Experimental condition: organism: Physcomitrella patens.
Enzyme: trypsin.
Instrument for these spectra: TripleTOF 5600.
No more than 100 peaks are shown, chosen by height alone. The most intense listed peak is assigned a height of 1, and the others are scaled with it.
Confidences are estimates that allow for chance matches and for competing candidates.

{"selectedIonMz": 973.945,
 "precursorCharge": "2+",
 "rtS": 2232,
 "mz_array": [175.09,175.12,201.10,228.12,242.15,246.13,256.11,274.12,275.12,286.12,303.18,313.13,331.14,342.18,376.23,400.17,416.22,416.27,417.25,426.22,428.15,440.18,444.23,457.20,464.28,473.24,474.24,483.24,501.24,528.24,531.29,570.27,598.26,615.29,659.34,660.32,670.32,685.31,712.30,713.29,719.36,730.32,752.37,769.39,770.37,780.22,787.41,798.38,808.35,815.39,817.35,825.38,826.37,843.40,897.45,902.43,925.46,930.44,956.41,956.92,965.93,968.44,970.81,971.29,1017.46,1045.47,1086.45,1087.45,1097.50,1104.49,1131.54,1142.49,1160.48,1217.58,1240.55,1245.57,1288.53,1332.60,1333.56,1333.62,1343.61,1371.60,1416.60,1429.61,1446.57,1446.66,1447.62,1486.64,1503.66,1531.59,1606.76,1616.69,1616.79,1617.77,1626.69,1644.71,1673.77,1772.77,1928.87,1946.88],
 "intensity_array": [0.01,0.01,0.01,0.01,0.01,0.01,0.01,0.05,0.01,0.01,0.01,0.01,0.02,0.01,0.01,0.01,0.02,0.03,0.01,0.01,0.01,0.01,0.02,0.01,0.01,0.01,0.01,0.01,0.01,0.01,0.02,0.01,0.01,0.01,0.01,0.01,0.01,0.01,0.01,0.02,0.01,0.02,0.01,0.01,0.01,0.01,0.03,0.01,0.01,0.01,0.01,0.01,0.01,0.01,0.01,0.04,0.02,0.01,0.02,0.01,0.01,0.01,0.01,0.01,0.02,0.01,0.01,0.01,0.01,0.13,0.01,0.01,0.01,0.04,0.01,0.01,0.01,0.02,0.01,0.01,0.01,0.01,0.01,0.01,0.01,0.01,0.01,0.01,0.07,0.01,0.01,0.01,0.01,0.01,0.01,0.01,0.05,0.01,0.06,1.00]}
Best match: W[Oxidation]AGLGNDISDDQQDIQR
Confidence in the match: 75%
Competing matches: none in contention
Annotation: y1 = 175.12 | y2 = 303.18 | y3 = 416.27 | y4 = 531.29 | y5 = 659.34 | y6 = 787.41 | y7 = 902.43 | y8 = 1017.46 | y9 = 1104.49 | y10 = 1217.58 | y11 = 1332.60 | y12 = 1446.66 | y13 = 1503.66 | y15 = 1673.77 | b2 = 274.12 | b3 = 331.14 | b4 = 444.23 | b5 = 501.24 | b6 = 615.29 | b7 = 730.32 | b8 = 843.40 | b9 = 930.44 | b10 = 1045.47 | b11 = 1160.48 | b12 = 1288.53 | b13 = 1416.60 | b15 = 1644.71 | b16 = 1772.77 | y6-H2O = 769.39 | y6-NH3 = 770.37 | y9-NH3 = 1087.45 | y12-NH3 = 1429.61 | y13-NH3 = 1486.64 | b2-H2O = 256.11 | b3-H2O = 313.13 | b4-H2O = 426.22 | b5-H2O = 483.24 | b6-NH3 = 598.26 | b7-H2O = 712.30 | b7-NH3 = 713.29 | b8-H2O = 825.38 | b8-NH3 = 826.37 | b11-H2O = 1142.49 | b15-H2O = 1626.69 | a1 = 175.09 | a2 = 246.13 | p = 1946.88 | internal AGL = 242.15